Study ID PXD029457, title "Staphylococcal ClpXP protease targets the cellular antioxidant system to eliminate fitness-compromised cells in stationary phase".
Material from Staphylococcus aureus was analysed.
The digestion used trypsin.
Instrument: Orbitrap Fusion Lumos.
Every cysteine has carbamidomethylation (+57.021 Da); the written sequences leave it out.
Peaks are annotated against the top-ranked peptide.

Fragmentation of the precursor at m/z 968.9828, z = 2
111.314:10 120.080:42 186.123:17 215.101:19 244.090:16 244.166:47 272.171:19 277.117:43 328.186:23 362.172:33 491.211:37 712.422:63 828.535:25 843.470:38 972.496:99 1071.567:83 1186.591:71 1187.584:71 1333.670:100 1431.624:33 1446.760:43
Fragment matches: 272.171 y2; 712.422 y6; 843.470 y7; 972.496 y8; 1071.567 y9; 1186.591 y10; 1333.670 y11; 1446.760 y12; 215.101 b2; 362.172 b3; 491.211 b4; 277.117 int(FE); 120.080 F immonium; 1187.584 y10 isotope
Proposed peptide: DVFELFDVEMPIVMPR, probability 99%
PTMs: none | Calculated mass: 1935.9474 Da | Precursor error: +1.9 ppm | Explained intensity: 82% | Protein: Putative cysteine ligase BshC (bshC, Q99UT3) | Precursor neutral mass: 1935.951 Da | Order not fixed by the main ion series: D1-V2, P11-M14, P15-R16